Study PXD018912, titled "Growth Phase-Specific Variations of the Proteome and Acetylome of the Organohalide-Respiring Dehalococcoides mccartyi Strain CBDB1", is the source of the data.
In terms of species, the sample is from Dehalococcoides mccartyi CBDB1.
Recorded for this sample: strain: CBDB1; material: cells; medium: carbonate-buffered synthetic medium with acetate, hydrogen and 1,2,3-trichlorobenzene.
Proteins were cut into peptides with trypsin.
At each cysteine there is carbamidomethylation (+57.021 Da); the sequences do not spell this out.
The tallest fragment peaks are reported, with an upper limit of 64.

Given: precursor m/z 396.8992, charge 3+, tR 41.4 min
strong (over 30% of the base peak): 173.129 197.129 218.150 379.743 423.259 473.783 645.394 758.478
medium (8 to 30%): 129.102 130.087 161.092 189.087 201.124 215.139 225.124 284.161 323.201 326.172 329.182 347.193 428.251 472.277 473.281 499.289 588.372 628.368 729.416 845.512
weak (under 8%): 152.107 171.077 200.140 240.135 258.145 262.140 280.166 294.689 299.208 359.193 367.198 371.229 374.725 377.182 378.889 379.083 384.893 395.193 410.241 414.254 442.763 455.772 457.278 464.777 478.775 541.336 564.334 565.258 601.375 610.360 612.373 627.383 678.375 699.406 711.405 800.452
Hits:
- ELTSLGLKEAK (99%)
PTMs: none
Chemical formula: C52H93N13O18
Calculated mass: 1187.6762 Da
Mass error: -0.3 ppm
Explained intensity: 65%
Bond coverage: 7 of 10
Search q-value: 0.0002
Protein: Large ribosomal subunit protein bL12 (rplL, Q3ZXY0)
Protein positions: 77-87
Neutral mass: 1187.676 Da
Assignments:
y1-18: 129.10
y1-17: 130.09
int TS-28: 161.09
int TS-18: 171.08
int TS: 189.09
y2-18: 200.14
y2-17: 201.12
a2: 215.14
y2: 218.15
b2-18: 225.12
int KE-18: 240.14
int KE: 258.15
y5^2: 294.69
int GLK: 299.21
y6^2: 323.20
b3-18: 326.17
y3-18: 329.18
y3: 347.19
int TSLG: 359.19
y7-17^2: 371.23
y7^2: 379.74
y8-18^2: 414.25
y8^2: 423.26
int GLKE: 428.25
y4-18: 457.28
y9-18^2: 464.78
y9^2: 473.78
y5: 588.37
y6-18: 627.38
y6-17: 628.37
y6: 645.39
y7: 758.48
y8: 845.51